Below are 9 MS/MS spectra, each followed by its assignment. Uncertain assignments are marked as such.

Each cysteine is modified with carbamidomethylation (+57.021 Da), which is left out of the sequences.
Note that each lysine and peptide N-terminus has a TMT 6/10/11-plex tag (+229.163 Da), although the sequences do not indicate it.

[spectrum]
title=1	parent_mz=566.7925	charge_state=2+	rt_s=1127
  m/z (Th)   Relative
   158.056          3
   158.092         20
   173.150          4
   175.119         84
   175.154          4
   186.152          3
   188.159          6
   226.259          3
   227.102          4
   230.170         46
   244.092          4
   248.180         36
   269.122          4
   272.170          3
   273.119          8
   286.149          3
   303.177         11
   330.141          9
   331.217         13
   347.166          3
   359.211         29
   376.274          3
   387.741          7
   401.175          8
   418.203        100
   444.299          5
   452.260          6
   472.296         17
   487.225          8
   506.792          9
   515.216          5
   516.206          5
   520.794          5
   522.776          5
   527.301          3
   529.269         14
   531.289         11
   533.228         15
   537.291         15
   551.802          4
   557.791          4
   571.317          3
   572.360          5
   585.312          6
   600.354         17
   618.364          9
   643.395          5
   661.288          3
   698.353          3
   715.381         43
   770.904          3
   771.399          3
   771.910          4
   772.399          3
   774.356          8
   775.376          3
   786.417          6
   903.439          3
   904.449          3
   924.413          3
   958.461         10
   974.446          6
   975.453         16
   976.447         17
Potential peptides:
#1 ELQN[Deamidated]AGDR - 0.99
Molecular formula: C43[13C]4H78N13[15N]O18
Theoretical neutral mass: 1131.5723 Da
Explained intensity: 63%
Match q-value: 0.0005
Protein: Plectin (PLEC, Q15149)
Fragment annotation:
158.092  y1-NH3
175.119  y1
230.170  whole tag
244.092  int QN[Deamidated]
273.119  y2-NH3
330.141  y3-NH3
331.217  a1
347.166  y3
359.211  b1
401.175  y4-NH3
418.203  y4
444.299  a2
472.296  b2
515.216  y5-H2O
516.206  y5-NH3
533.228  y5
557.791  parent-H2O^2
572.360  a3
600.354  b3
661.288  y6
698.353  b4-NH3
715.381  b4
786.417  b5
958.461  b7

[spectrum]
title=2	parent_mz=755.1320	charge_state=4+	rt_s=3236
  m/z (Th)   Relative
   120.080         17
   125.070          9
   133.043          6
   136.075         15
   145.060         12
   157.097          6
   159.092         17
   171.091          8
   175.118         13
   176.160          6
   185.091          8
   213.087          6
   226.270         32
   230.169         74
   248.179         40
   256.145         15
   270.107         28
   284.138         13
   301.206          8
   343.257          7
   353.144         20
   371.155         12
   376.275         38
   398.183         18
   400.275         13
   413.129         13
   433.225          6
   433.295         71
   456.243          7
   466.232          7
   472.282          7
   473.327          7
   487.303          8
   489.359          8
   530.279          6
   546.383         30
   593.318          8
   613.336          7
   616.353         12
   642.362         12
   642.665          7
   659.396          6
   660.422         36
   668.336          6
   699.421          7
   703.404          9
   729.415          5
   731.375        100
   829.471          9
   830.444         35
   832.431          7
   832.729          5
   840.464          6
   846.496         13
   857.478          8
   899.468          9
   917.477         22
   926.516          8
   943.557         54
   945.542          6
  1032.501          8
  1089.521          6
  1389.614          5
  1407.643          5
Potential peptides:
#1 AVSEDVSN[Deamidated]GSSGSPSPGDTLPWNLGK - 0.99
Molecular formula: C124[13C]8H207N31[15N]2O47
Theoretical neutral mass: 3016.5031 Da
Explained intensity: 68%
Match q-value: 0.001
Fragment annotation:
145.060  int GS
157.097  int SP-CO
159.092  immonium W
185.091  int SP
230.169  whole tag
256.145  int PW-CO
270.107  int PGD
284.138  int PW
301.206  b1
371.155  int PGDT
376.275  y1
398.183  int PWN
400.275  b2
433.295  y2
472.282  y6^2
487.303  b3
546.383  y3
616.353  b4
660.422  y4
731.375  b5
829.471  y5-NH3
830.444  b6
846.496  y5
899.468  b7-H2O
917.477  b7
926.516  y6-NH3
943.557  y6
1032.501  b8
1089.521  b9
1389.614  b13-H2O
1407.643  b13

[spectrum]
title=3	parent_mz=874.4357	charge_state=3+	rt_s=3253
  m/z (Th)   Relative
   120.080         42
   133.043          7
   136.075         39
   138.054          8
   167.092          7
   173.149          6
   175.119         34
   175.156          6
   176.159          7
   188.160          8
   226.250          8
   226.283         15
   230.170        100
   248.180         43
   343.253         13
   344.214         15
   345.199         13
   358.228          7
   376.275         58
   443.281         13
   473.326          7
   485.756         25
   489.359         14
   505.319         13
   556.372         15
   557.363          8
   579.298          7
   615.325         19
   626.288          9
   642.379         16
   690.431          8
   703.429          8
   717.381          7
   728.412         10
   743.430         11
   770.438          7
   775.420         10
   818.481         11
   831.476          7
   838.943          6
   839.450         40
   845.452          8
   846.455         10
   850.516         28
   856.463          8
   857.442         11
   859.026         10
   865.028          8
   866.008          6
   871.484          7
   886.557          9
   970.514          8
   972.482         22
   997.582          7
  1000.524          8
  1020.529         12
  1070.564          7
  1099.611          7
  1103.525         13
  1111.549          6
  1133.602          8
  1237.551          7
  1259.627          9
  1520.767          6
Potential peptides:
#1 N[Deamidated]AQAIEDMVGYAQETQHEK - 0.95
#2 NAQ[Deamidated]AIEDMVGYAQETQHEK - 0.05
Molecular formula: C106[13C]8H179N27[15N]2O39S
Theoretical neutral mass: 2620.2845 Da
Explained intensity: 42%
Protein: 26S proteasome non-ATPase regulatory subunit 1 (PSMD1, Q99460)
Fragment annotation for the leading candidate:
136.075  immonium Y
230.170  whole tag
345.199  b1
376.275  y1
505.319  y2
615.325  b4
642.379  y3
728.412  b5
770.438  y4
839.450  b6-H2O
857.442  b6
871.484  y5
972.482  b7
1000.524  y6
1103.525  b8
1111.549  y7-NH3
1259.627  b10

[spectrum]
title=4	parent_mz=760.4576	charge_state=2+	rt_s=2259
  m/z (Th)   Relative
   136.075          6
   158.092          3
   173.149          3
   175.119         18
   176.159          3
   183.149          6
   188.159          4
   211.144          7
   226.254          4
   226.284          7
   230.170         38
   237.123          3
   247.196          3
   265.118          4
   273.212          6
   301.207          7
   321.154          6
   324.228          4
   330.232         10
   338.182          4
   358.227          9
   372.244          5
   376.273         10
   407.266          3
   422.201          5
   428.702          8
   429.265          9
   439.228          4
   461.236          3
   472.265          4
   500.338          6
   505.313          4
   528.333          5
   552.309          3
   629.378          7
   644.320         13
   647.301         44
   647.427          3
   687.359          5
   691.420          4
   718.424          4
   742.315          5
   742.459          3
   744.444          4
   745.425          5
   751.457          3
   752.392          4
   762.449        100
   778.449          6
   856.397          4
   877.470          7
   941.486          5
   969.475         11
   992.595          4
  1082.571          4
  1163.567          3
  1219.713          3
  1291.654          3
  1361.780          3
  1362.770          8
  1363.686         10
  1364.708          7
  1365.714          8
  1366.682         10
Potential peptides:
#1 AAGVTISSVEK - 0.90
Molecular formula: C61[13C]8H120N14[15N]2O21
Theoretical neutral mass: 1518.9023 Da
Explained intensity: 23%
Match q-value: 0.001
Protein: Pyrroline-5-carboxylate reductase 2 (PYCR2, Q96C36)
Peptide ends: one end was not made by the enzyme
Fragment annotation:
230.170  whole tag
273.212  a1
301.207  b1
372.244  b2
376.273  y1
429.265  b3
500.338  a4
505.313  y2
528.333  b4
629.378  b5
691.420  y4
742.459  b6
751.457  parent-H2O^2
778.449  y5
992.595  y7
1219.713  y10

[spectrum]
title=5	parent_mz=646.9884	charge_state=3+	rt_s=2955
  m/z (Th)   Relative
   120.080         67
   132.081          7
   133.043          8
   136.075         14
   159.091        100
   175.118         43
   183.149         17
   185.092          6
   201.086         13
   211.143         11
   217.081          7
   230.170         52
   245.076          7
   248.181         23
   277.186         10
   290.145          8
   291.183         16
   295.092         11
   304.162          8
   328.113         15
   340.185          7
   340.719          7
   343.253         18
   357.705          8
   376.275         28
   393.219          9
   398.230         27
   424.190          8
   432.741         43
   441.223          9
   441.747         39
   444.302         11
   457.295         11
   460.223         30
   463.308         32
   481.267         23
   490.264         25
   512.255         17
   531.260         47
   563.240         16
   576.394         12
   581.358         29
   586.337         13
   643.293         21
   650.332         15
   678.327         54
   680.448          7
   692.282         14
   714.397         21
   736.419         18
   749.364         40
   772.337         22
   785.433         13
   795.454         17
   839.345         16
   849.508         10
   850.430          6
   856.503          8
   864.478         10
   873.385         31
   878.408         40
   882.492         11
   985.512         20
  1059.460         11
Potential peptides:
#1 LNEQAAELFESGEDR via the M+2 peak - 0.99
Molecular formula: C79[13C]4H130N21[15N]O31
Theoretical neutral mass: 1935.9377 Da
Explained intensity: 24%
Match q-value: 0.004
Protein: Ubiquitin carboxyl-terminal hydrolase 25 (USP25, Q9UHP3)
Fragment annotation:
120.080  immonium F
175.118  y1
230.170  whole tag
290.145  y2
343.253  b1
457.295  b2
563.240  y5
586.337  b3
692.282  y6
714.397  b4
785.433  b5
839.345  y7
985.512  b7

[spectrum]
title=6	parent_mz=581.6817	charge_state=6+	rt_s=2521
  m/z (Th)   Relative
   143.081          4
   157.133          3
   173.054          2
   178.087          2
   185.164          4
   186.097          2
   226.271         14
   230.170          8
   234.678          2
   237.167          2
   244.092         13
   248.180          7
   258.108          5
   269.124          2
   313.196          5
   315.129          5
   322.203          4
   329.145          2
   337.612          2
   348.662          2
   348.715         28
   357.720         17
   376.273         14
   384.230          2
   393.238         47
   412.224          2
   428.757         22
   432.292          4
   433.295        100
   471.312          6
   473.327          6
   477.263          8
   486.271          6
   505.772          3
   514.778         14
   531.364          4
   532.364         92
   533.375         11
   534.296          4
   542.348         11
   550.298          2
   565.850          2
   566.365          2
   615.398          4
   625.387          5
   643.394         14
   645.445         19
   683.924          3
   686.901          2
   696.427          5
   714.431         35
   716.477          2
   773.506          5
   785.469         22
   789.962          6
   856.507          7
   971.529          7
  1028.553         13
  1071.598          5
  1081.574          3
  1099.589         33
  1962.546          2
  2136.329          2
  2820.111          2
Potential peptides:
#1 VAAATAAAGAGPAM[Oxidation]AVWTRATKAGLVELLLR via the M+3 peak - 0.40
#2 VAAATAAAGAGPAMAVW[Oxidation]TRATKAGLVELLLR via the M+3 peak - 0.15
Fragment annotation for the leading candidate:
230.170  whole tag
471.312  b3
542.348  b4
615.398  a5
625.387  b5-H2O
643.394  b5
696.427  b6-H2O
714.431  b6
785.469  b7
856.507  b8

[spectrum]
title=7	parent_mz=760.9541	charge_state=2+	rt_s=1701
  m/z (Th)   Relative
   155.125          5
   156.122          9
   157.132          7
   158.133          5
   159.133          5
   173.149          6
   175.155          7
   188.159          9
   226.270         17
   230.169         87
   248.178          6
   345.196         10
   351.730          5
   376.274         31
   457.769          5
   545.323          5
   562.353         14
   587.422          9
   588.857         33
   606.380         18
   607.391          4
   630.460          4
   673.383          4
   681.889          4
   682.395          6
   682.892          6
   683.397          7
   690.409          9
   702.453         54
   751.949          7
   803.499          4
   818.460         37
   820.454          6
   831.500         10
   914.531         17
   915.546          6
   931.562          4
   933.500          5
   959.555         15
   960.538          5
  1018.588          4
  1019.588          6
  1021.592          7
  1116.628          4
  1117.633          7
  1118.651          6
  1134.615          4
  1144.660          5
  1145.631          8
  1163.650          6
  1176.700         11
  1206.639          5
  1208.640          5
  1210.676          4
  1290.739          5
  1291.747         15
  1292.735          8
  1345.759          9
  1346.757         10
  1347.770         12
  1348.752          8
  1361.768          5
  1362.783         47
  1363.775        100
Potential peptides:
#1 KDPDMVK via the M+1 peak - 0.85
Molecular formula: C59[13C]12H121N12[15N]3O18S
Theoretical neutral mass: 1518.9048 Da
Explained intensity: 33%
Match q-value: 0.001
Protein: Alanine--tRNA ligase, cytoplasmic (AARS1, P49588)
Fragment annotation:
230.169  whole tag
376.274  y1
457.769  b4^2
587.422  b1
606.380  y3
702.453  b2
751.949  parent-NH3^2
818.460  y5
914.531  b4

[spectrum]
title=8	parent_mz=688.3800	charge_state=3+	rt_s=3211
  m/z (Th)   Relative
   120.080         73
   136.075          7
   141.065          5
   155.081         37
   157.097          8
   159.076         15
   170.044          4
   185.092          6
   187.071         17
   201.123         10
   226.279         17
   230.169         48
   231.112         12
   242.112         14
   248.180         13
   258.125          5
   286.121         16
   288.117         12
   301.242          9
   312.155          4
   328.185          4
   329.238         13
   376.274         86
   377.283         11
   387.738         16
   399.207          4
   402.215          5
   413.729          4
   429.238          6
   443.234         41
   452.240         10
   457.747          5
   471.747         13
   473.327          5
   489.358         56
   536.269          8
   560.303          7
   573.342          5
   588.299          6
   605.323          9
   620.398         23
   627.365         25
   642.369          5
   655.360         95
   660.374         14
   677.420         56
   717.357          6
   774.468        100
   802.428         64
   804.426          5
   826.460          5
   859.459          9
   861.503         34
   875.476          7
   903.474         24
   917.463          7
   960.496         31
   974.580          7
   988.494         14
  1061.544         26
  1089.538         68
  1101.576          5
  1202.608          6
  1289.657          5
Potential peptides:
#1 VTN[Ammonia-loss]GAFTGEISPGMIK - 0.70
Fragment annotation:
120.080  immonium F
141.065  int TG-H2O
155.081  int PG
157.097  int SP-CO
159.076  int TG
185.092  int SP
187.071  int GE
201.123  int IS
230.169  whole tag
242.112  int SPG
286.121  int PGM
288.117  int TGE
301.242  a1
329.238  b1
376.274  y1
387.738  y5^2
399.207  int PGMI
489.358  y2
620.398  y3
627.365  a5
655.360  b5
677.420  y4
774.468  y5
802.428  b6
861.503  y6
875.476  a7
903.474  b7
960.496  b8
974.580  y7
1061.544  a9
1089.538  b9
1289.657  b11

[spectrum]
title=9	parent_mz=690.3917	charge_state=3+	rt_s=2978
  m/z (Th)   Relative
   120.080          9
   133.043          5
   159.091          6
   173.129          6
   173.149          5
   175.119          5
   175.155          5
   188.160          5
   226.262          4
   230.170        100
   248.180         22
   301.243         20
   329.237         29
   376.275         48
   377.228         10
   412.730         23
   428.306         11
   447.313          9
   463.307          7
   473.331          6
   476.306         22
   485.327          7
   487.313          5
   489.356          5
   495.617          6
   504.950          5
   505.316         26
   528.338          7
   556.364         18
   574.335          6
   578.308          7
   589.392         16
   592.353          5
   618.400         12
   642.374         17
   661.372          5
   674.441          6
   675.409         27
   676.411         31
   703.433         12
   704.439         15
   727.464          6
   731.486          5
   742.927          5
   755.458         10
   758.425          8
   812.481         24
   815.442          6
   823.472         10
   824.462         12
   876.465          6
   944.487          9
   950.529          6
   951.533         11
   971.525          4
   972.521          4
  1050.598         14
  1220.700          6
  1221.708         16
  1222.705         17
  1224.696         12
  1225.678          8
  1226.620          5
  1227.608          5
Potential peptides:
#1 GAGIGGLGITVEGPS[Dehydrated]ESK - 0.80
#2 GAGIGGLGITVEGPSE[Dehydrated]SK - 0.05
Protein: Filamin-B (FLNB, O75369)
Fragment annotation for the leading candidate:
230.170  whole tag
376.275  y1
463.307  y2
528.338  b4
574.335  y3-H2O
592.353  y3
642.374  b6
661.372  y4
727.464  a7
755.458  b7
758.425  y5
812.481  b8
815.442  y6
944.487  y7

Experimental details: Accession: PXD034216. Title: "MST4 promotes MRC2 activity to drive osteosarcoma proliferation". Sample origin: Homo sapiens. Sample details: strain: SaOS-2; material: osteosarcoma cells; tmt mix: MST4 overexpression and empty vector control, three replicates each. Peptides were produced with trypsin as the protease. Acquisition: HCD on Orbitrap Fusion.